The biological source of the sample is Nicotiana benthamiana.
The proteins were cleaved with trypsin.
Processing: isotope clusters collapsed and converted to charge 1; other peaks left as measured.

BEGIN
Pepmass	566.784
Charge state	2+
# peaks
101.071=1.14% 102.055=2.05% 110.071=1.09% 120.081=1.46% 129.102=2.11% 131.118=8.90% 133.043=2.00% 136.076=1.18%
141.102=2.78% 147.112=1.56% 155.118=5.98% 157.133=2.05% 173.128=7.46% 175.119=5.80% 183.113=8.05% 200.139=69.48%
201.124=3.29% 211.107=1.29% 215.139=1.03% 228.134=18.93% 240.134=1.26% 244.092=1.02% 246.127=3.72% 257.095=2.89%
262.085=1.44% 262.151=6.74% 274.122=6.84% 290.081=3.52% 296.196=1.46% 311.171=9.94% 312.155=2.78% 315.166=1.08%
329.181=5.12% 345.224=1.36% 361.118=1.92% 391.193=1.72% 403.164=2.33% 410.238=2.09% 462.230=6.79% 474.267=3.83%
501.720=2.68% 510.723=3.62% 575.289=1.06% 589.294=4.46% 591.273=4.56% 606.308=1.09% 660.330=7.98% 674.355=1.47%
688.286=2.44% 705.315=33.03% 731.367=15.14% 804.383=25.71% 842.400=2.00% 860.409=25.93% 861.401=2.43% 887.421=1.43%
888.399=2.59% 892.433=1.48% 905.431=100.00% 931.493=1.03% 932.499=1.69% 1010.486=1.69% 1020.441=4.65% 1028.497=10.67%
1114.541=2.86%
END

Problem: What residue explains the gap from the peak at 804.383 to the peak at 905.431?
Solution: A gap of 101.048 fits threonine (T), residue mass 101.048.

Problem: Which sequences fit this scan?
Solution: NITVNEAQ(deam)SR
Assignment confidence: 99%

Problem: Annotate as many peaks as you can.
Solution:
175.119  y1
262.151  y2
391.193  y3
462.230  y4
591.273  y5
705.315  y6
804.383  y7
905.431  y8
228.134  b2
329.181  b3
688.286  y6-NH3
887.421  y8-H2O
888.399  y8-NH3
211.107  b2-NH3
311.171  b3-H2O
312.155  b3-NH3
410.238  b4-H2O
200.139  a2
173.128  int TV-CO
183.113  int TV-H2O
201.124  int TV
215.139  int IT
244.092  int NE
315.166  int TVN
102.055  imm. E

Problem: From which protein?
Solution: Glycine-rich RNA-binding protein-like (LOC104238792, A0A1U7XPL7, Nicotiana sylvestris), residues 77 to 86 (shared; other genes: 10).